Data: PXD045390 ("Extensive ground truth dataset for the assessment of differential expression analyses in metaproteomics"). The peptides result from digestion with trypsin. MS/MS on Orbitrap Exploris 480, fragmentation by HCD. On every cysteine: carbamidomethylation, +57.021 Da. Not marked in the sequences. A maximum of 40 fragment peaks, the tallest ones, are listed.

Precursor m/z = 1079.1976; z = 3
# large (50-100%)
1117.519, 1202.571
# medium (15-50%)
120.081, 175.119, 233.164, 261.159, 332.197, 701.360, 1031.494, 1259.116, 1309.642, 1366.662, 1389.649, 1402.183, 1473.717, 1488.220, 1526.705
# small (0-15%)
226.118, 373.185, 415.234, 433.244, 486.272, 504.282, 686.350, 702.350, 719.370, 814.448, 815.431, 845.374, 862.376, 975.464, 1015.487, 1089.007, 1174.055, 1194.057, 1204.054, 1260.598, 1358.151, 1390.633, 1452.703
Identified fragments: y1 +R at 175.119; y7 at 862.376; y8 +I at 975.464; y12 at 1389.649; y13 +H at 1526.705; y18++ at 1031.494; y19++ +D at 1089.007; y20++ +G at 1117.519; y21++ +L at 1174.055; y22++ +G at 1202.571; y23++ +I at 1259.116; y24++ +T at 1309.642; y25++ +N at 1366.662; y26++ +A at 1402.183; y27++ +T at 1452.703; y28++ +A at 1488.220; b2 +LF at 261.159; b3 +A at 332.197; b4 +T at 433.244; b5 +A at 504.282; b7 +NT at 719.370; b28++ at 1473.717; y22-NH3++ at 1194.057; y25-NH3++ at 1358.151; b4-H2O at 415.234; b5-H2O at 486.272; b7-H2O at 701.360; b7-NH3 at 702.350; b8-H2O at 814.448; b8-NH3 at 815.431; a2 at 233.164; F immonium at 120.081
Best match: LFATANTIGLGDTTGLYHGTQQINQAQMDR 99%
PTMs: none; Monoisotopic mass: 3234.5728 Da; Precursor mass error: -0.6 ppm; Precursor neutral mass: 3234.571 Da; Order not shown by the fragments: L1-F2, T13-Y17, G19-Q22, N24-M28